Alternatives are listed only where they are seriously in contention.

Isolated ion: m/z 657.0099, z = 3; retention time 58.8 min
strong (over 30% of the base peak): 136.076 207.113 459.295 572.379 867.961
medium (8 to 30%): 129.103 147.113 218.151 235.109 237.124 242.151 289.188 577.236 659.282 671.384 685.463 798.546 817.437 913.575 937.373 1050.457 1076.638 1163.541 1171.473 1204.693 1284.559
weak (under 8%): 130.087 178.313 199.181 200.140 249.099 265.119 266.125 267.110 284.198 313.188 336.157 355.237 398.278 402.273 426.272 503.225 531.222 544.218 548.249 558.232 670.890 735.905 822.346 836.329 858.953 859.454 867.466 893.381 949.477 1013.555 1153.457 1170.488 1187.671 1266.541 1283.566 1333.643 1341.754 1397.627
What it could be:
1. AYTYEHQYN(+0.98)LLLGLAAK (99%)
Modifications: deamidation on N9 | Explained intensity: 87% | Measured neutral mass: 1968.008 Da | Residues whose order the peaks leave open: A1-Y2
Annotation: {"a2": 207.11, "imm. Y": 136.08, "y6": 572.38, "y5": 459.30, "y15++": 867.96, "y7": 685.46, "b2": 235.11, "y3": 289.19, "y2": 218.15, "b9": 1171.47, "y10": 1076.64, "y12++": 671.38, "y1": 147.11, "y9": 913.58, "y8": 798.55, "b10": 1284.56, "y11": 1204.69, "int(GLA)": 242.15, "b9-H2O++": 577.24, "int(YT-CO)": 237.12, "y1-H2O": 129.10, "y14++": 817.44, "int(TYEH)": 531.22, "y4": 402.27, "int(HQ)": 266.13, "int(GLAA)": 313.19, "int(LLG)": 284.20, "y15-NH3++": 859.45, "int(YT)": 265.12, "y1-NH3": 130.09, "b7": 893.38, "b3": 336.16, "int(EH)": 267.11, "int(HQYN(+0.98))": 544.22, "y12": 1341.75, "y13++": 735.91, "b9-H2O": 1153.46, "int(YEHQ)": 558.23, "b10-H2O": 1266.54, "int(LGLA)": 355.24, "int(EH-H2O)": 249.10, "y2-H2O": 200.14, "y11-NH3": 1187.67, "y15-H2O++": 858.95}

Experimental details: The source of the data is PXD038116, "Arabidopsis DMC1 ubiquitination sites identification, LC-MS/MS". Experimental condition: organism: Arabidopsis thaliana; material: recombinant DMC1 protein purified from Escherichia coli; treatment: in vitro ubiquitination assay. The protein sample was treated with trypsin for digestion. What were the spectra measured on? Orbitrap Fusion Lumos.